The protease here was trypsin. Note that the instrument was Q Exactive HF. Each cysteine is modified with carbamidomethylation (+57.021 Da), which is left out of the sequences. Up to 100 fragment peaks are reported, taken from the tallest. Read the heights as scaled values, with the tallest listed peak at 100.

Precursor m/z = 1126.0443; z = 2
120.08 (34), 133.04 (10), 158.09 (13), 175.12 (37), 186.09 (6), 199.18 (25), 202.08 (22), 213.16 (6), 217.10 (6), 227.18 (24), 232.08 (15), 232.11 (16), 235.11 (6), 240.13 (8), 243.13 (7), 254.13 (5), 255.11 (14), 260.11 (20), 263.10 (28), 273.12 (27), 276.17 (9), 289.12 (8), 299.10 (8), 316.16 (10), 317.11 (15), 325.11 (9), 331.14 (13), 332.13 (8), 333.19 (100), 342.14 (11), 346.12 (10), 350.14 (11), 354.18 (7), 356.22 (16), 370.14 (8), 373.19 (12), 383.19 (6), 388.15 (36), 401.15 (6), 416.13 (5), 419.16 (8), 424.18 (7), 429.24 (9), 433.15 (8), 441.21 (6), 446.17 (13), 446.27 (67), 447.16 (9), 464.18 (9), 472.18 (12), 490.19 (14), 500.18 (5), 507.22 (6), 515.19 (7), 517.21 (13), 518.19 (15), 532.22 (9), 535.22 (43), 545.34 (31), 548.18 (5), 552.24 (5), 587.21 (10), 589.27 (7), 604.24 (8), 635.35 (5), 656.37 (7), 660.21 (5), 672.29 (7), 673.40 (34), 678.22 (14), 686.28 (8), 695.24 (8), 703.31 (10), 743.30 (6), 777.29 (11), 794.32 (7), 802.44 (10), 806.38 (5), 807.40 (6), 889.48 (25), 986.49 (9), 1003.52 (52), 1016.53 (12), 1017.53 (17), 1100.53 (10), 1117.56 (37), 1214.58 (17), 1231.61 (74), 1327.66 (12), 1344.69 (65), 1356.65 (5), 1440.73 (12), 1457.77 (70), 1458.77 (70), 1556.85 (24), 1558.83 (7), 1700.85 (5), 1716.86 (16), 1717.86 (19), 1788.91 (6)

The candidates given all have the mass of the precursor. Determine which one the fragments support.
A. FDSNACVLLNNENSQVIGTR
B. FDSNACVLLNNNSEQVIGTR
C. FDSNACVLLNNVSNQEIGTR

B
Totals of matched b and y ions: 19 for A, 21 for B and 17 for C.

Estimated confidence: very strong
Annotation: 120.08 immonium F | 133.04 immonium C(cam) | 158.09 y1-NH3 | 175.12 y1 | 186.09 NA internal | 199.18 LL-CO internal | 202.08 SN internal | 213.16 VL internal | 227.18 LL internal | 232.08 AC internal | 232.11 CV-CO internal | 235.11 a2 | 255.11 SNA-H2O internal | 260.11 CV internal | 263.10 b2 | 273.12 SNA internal | 276.17 y2 | 299.10 DSN-H2O internal | 316.16 y3-NH3 | 317.11 DSN internal | 331.14 ACV internal | 332.13 b3-H2O | 333.19 y3 | 346.12 NAC internal | 350.14 b3 | 373.19 CVL internal | 388.15 DSNA internal | 429.24 y4-NH3 | 433.15 SNAC internal | 446.17 b4-H2O | 446.27 y4 | 447.16 b4-NH3 | 464.18 b4 | 507.22 a5 | 517.21 b5-H2O | 518.19 b5-NH3 | 535.22 b5 | 545.34 y5 | 656.37 y6-NH3 | 673.40 y6 | 678.22 b6-NH3 | 695.24 b6 | 777.29 b7-NH3 | 794.32 b7 | 802.44 y7 | 889.48 y8 | 986.49 y9-NH3 | 1003.52 y9 | 1100.53 y10-NH3 | 1117.56 y10 | 1214.58 y11-NH3 | 1231.61 y11 | 1327.66 y12-NH3 | 1344.69 y12 | 1440.73 y13-NH3 | 1457.77 y13 | 1458.77 y13 M+1 | 1556.85 y14 | 1716.86 y15 | 1717.86 y15 M+1